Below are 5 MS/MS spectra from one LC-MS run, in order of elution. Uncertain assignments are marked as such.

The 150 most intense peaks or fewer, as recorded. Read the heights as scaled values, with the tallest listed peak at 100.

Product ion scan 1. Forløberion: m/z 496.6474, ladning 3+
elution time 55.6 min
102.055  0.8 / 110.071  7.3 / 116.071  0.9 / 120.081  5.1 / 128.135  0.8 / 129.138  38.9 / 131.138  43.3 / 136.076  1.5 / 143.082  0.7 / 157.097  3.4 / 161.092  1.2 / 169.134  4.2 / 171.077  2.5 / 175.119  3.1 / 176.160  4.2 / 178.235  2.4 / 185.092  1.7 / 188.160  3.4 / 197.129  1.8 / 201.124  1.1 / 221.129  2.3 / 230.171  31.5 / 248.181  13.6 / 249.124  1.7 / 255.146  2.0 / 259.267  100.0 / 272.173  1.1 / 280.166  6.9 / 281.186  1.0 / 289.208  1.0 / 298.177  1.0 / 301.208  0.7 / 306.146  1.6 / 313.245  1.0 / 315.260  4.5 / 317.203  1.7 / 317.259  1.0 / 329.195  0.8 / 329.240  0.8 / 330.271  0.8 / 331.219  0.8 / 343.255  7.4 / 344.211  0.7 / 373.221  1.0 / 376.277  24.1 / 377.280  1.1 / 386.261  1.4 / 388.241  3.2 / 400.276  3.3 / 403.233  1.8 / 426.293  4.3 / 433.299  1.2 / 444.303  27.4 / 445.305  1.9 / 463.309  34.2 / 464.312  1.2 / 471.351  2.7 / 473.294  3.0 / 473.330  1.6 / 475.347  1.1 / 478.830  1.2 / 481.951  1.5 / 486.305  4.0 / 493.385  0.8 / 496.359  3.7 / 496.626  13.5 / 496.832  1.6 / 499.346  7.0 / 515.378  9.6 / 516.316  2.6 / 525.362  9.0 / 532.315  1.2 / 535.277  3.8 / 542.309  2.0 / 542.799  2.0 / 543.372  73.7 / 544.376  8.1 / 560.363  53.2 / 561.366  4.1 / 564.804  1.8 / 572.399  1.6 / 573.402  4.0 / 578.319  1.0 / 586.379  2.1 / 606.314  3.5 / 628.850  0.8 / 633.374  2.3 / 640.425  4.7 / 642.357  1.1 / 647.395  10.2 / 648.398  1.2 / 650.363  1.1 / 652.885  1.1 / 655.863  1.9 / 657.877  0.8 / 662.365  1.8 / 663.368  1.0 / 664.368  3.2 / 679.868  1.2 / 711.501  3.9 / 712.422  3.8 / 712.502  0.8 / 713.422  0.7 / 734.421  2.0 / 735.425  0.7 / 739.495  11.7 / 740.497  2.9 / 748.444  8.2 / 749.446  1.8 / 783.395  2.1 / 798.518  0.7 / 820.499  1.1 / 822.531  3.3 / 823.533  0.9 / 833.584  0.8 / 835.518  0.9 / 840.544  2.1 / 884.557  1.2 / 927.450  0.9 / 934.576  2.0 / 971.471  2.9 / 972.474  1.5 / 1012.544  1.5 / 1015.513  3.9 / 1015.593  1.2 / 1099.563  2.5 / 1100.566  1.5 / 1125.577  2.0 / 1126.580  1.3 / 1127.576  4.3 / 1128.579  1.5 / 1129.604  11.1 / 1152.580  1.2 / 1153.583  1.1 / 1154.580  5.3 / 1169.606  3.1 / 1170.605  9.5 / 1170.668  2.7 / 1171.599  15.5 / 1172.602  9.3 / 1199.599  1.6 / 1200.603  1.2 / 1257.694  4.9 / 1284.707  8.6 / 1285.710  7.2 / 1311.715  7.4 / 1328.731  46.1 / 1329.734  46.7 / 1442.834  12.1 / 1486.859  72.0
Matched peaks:
- y1, 376.277
- y2, 463.309
- y3, 560.363
- y4, 647.395
- y5, 748.444
- b1, 343.255
- b2, 444.303
- b3, 543.372
- b4, 640.425
- b5, 739.495
- b6, 840.544
- y3-NH3++, 272.173
- b2-H2O, 426.293
- b3-H2O, 525.362
- b6-H2O, 822.531
- a1, 315.260
- a3, 515.378
- a5, 711.501
- int. TVP-H2O, 280.166
- int. TVP, 298.177
- intact tag, 230.171
- reporter ion, 128.135
- reporter ion, 129.138
- reporter ion, 131.138
- y1 iso1, 377.280
- b2 iso1, 445.305
- y2 iso1, 464.312
- b3 iso1, 544.376
- y3 iso1, 561.366
- y4 iso1, 648.398
- a5 iso1, 712.502
- b5 iso1, 740.497
- y5 iso1, 749.446
- b6-H2O iso1, 823.533
Sequence: [TMT6plex]-ITVPVTSPSK[TMT6plex] with an M+1 precursor
Confidence in the match: 0.99
Elemental formula: C62[13C]8H121N13[15N]2O19
Intensity explained: 43%
Cleavages seen: 9 of 9
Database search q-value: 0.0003
Neutral mass: 1486.920 Da (M+1 peak)

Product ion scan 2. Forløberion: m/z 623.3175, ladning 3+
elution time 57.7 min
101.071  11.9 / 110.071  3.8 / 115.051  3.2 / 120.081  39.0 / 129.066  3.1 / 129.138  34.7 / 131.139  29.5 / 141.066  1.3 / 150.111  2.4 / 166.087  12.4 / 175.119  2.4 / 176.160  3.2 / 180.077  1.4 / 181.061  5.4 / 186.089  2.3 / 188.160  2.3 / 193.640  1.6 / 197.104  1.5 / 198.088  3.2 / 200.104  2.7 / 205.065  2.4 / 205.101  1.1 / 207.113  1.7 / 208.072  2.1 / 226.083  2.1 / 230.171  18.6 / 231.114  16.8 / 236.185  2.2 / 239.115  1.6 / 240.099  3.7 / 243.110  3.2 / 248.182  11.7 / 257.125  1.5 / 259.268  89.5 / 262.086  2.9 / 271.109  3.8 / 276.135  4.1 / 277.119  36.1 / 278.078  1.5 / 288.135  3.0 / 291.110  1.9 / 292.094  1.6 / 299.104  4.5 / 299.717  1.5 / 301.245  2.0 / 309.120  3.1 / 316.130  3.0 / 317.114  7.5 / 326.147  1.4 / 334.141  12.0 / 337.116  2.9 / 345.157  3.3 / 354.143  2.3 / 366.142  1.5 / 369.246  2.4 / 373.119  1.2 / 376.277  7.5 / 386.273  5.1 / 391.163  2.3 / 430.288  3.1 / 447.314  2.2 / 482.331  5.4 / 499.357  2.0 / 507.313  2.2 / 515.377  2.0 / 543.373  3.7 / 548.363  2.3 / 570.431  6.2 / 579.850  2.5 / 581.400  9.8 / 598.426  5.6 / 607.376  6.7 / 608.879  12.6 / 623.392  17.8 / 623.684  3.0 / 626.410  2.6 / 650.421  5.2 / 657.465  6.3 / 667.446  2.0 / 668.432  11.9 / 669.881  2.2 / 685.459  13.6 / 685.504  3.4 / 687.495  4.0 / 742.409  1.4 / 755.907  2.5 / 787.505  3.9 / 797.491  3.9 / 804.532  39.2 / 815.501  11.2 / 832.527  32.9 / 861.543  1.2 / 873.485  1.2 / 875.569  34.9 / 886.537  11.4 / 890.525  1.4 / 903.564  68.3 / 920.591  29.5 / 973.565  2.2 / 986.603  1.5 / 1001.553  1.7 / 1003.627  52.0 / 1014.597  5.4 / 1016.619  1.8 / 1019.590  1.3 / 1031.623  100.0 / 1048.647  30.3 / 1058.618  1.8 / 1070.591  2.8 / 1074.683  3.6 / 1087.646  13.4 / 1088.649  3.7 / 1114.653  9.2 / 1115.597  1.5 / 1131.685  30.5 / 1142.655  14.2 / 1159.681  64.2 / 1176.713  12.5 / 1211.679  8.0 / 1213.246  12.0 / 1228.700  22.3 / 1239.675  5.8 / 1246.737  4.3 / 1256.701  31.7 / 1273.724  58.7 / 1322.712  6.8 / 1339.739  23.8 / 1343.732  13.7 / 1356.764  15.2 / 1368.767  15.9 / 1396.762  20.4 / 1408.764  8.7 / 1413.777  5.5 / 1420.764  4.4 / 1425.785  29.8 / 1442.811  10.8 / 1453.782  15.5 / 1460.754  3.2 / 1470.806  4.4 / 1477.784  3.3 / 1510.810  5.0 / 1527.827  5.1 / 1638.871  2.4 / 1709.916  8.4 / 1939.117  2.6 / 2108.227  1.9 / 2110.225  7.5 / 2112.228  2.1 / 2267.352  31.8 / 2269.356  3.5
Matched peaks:
- y1, 166.087
- y2, 277.119
- y3, 334.141
- y4, 391.163
- b1, 386.273
- b1++, 193.640
- b2, 499.357
- b3, 598.426
- b3++, 299.717
- b4, 685.459
- b5, 832.527
- b6, 903.564
- b7, 1031.623
- b8, 1159.681
- b9, 1273.724
- b10, 1420.764
- b11, 1477.784
- y3-H2O, 316.130
- y3-NH3, 317.114
- b2-NH3, 482.331
- b3-NH3, 581.400
- b4-H2O, 667.446
- b4-NH3, 668.432
- b5-NH3, 815.501
- b6-NH3, 886.537
- b7-NH3, 1014.597
- b7-H2O++, 507.313
- b8-NH3, 1142.655
- b9-NH3, 1256.701
- b10-CH4SO, 1356.764
- b11-CH4SO, 1413.777
- b11-NH3, 1460.754
- b12-CH4SO, 1470.806
- b13-CH4SO, 1527.827
- b14-CH4SO, 1638.871
- a3, 570.431
- a4, 657.465
- a5, 804.532
- a6, 875.569
- a7, 1003.627
- a8, 1131.685
- int. GG, 115.051
- int. AQ, 200.104
- int. M[Oxidation]G, 205.065
- int. GGQ[Ammonia-loss], 226.083
- int. QN, 243.110
- int. QQ, 257.125
- int. NM[Oxidation], 262.086
- imm(Q), 101.071
- imm(F), 120.081
- intact tag, 230.171
- reporter ion, 129.138
- reporter ion, 131.139
Sequence: [TMT6plex]-RLVSFAQQNM[Oxidation]GGGQ[Ammonia-loss]F
Confidence in the match: 0.30
Competing matches: anything else (confidence 0.70)
Neutral mass: 1866.931 Da

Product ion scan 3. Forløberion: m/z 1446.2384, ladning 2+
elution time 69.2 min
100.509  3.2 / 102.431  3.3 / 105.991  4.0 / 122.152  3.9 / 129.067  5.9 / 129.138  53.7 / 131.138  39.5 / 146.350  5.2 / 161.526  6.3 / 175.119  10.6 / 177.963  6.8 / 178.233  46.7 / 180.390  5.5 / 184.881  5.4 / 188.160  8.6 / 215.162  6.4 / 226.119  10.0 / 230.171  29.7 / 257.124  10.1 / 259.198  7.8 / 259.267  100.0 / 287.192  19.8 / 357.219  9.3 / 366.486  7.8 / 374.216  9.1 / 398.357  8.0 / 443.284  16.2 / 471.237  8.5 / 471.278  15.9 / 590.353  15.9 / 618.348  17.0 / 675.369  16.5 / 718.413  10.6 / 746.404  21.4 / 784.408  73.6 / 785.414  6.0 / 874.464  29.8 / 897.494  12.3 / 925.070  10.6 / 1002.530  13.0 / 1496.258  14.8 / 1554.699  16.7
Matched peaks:
- y1, 175.119
- y4, 374.216
- y8, 784.408
- y9, 897.494
- b1, 287.192
- b3, 471.278
- b4, 618.348
- b5, 675.369
- b6, 746.404
- b7, 874.464
- b8, 1002.530
- y5-NH3, 471.237
- a1, 259.198
- a3, 443.284
- a4, 590.353
- a6, 718.413
- int. GA, 129.067
- int. PQ, 226.119
- int. QQ, 257.124
- intact tag, 230.171
- reporter ion, 129.138
- reporter ion, 131.138
- y8 iso1, 785.414
Sequence: [TMT6plex]-GPSFGAQQQGFQQAGQFLPQANAGAR with an M+1 precursor
Confidence in the match: 0.85
Competing matches: anything else (confidence 0.15)
Elemental formula: C124[13C]4H193N38[15N]O38
Intensity explained: 62%
Cleavages seen: 11 of 25
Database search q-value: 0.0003
Neutral mass: 2890.462 Da (M+1 peak)

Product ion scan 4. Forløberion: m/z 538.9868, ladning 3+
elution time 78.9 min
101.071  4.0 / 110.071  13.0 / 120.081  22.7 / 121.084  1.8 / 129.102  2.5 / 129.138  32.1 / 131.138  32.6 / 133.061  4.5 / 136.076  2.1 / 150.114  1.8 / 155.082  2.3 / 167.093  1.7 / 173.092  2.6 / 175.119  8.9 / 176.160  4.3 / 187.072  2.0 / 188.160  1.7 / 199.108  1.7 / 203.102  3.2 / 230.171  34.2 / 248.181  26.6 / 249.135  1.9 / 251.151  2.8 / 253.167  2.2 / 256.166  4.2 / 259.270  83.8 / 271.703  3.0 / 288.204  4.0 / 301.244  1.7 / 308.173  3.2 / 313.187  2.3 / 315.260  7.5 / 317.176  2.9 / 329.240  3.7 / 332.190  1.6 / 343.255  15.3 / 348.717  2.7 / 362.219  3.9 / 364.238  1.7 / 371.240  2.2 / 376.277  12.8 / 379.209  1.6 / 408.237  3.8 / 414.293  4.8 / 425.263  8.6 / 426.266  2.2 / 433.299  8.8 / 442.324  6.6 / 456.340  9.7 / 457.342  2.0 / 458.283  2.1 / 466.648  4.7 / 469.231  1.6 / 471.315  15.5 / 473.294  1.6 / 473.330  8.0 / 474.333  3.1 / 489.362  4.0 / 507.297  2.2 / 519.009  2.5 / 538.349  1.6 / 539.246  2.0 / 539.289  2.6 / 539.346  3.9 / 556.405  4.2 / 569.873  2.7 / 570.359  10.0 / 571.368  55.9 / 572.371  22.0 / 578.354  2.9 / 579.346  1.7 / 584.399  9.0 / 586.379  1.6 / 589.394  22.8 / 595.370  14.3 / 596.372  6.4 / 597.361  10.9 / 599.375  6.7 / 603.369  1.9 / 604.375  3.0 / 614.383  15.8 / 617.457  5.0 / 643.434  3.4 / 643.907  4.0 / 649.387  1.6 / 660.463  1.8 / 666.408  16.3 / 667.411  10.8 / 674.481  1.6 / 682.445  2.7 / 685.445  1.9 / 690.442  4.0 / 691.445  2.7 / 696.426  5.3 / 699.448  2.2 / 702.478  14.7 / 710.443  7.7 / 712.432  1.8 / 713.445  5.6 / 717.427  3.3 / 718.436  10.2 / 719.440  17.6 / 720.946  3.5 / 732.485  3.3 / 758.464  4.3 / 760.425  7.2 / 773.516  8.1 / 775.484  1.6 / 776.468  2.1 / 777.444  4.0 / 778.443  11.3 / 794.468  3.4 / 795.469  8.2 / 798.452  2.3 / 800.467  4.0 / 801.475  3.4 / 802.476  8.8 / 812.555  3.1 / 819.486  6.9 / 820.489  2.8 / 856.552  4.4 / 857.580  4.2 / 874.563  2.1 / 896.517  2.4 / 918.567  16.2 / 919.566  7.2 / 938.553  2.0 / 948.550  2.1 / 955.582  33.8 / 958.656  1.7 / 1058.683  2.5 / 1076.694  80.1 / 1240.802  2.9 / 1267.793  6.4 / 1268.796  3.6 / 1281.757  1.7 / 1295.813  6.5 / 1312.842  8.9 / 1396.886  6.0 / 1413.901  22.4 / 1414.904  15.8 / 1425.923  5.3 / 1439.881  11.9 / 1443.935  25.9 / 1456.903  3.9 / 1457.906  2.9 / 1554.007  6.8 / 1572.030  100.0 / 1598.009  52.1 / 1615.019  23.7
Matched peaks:
- y1, 175.119
- y2, 288.204
- y3, 425.263
- y5, 595.370
- y6, 666.408
- y7, 794.468
- b1, 343.255
- b2, 456.340
- b3, 571.368
- b4, 718.436
- b5, 819.486
- y3-NH3, 408.237
- y6-NH3, 649.387
- y7-NH3, 777.444
- a1, 315.260
- a4, 690.442
- imm(Q), 101.071
- imm(H), 110.071
- imm(F), 120.081
- intact tag, 230.171
- reporter ion, 129.138
- reporter ion, 131.138
- imm(F) iso1, 121.084
- y3 iso1, 426.266
- b2 iso1, 457.342
- b3 iso1, 572.371
- y5 iso1, 596.372
- y6 iso1, 667.411
- a4 iso1, 691.445
- b4 iso1, 719.440
- y7-NH3 iso1, 778.443
- y7 iso1, 795.469
- b5 iso1, 820.489
Sequence: [TMT6plex]-LIDFTQAGLHLR with an M+2 precursor
Confidence in the match: 0.99
Elemental formula: C71[13C]4H122N19[15N]O19
Intensity explained: 30%
Cleavages seen: 10 of 11
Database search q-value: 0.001
Neutral mass: 1613.939 Da (M+2 peak)

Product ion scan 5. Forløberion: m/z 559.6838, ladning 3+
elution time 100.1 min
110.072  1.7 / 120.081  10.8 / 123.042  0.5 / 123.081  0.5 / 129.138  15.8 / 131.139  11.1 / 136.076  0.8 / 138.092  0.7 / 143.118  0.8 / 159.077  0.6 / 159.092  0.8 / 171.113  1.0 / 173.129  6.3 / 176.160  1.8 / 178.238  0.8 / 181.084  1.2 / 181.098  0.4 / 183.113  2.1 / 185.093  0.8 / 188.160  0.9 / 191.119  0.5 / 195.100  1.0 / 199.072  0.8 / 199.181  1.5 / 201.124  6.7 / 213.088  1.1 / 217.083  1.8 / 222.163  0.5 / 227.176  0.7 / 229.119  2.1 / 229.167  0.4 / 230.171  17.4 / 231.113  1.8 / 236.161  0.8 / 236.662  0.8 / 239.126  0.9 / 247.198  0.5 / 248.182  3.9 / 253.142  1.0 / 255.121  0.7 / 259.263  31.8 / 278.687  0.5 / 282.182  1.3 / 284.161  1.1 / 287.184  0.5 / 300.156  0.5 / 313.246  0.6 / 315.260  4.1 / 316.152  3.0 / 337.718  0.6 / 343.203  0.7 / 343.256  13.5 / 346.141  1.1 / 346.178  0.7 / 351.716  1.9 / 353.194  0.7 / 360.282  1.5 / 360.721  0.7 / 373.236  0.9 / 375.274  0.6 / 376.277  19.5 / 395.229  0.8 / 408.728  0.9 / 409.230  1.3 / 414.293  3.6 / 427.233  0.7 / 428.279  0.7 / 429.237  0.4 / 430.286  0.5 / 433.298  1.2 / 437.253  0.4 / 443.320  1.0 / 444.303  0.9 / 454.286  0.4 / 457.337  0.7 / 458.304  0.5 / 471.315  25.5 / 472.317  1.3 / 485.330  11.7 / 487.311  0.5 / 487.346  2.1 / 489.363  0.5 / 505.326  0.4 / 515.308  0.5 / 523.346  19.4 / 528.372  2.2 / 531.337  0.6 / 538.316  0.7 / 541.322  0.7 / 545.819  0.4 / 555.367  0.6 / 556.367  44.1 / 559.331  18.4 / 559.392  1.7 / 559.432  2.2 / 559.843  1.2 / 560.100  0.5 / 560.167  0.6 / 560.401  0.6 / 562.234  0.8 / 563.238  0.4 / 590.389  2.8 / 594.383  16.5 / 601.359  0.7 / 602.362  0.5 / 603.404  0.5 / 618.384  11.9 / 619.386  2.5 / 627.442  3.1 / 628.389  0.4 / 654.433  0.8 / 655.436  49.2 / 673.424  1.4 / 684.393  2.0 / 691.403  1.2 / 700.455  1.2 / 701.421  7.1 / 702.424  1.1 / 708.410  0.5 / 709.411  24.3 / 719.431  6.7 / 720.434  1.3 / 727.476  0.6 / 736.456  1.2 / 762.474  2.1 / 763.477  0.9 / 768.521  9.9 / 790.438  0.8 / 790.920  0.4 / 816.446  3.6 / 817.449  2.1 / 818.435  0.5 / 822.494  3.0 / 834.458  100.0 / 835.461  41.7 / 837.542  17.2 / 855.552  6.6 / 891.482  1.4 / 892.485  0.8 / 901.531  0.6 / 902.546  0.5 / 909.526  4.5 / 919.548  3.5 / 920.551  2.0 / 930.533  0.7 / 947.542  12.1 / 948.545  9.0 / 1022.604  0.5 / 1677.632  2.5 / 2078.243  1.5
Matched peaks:
- y1, 376.277
- y2, 523.346
- y3, 594.383
- y4, 709.411
- y5, 822.494
- y6, 909.526
- y7, 1022.604
- b1, 343.256
- b2, 414.293
- b3, 485.330
- b4, 556.367
- b5, 655.436
- b6, 768.521
- b7, 855.552
- y4-H2O, 691.403
- b7-H2O, 837.542
- a1, 315.260
- a3, 457.337
- a4, 528.372
- a5, 627.442
- int. AV-CO, 143.118
- int. AV, 171.113
- int. LS-CO, 173.129
- int. LS-H2O, 183.113
- int. LS, 201.124
- int. IN[Deamidated], 229.119
- int. IN[Deamidated]A, 300.156
- int. SIN[Deamidated], 316.152
- int. LSIN[Deamidated], 429.237
- imm(F), 120.081
- intact tag, 230.171
- reporter ion, 129.138
- reporter ion, 131.139
Sequence: [TMT6plex]-LAAAVLSIN[Deamidated]AFK[TMT6plex]
Confidence in the match: 0.99
Elemental formula: C73[13C]8H135N15[15N]2O20
Intensity explained: 47%
Cleavages seen: 11 of 11
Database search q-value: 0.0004
Neutral mass: 1676.030 Da

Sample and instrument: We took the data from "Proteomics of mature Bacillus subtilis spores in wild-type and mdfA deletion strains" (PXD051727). This sample is of Bacillus subtilis PY79 origin. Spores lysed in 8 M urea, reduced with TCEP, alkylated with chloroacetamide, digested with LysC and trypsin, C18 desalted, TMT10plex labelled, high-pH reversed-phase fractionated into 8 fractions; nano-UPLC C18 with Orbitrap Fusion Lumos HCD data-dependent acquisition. Sample details: strain: PY79; material: mature spores; extract: high pH reversed-phase peptide fraction; fraction: 7. Cleaved with trypsin.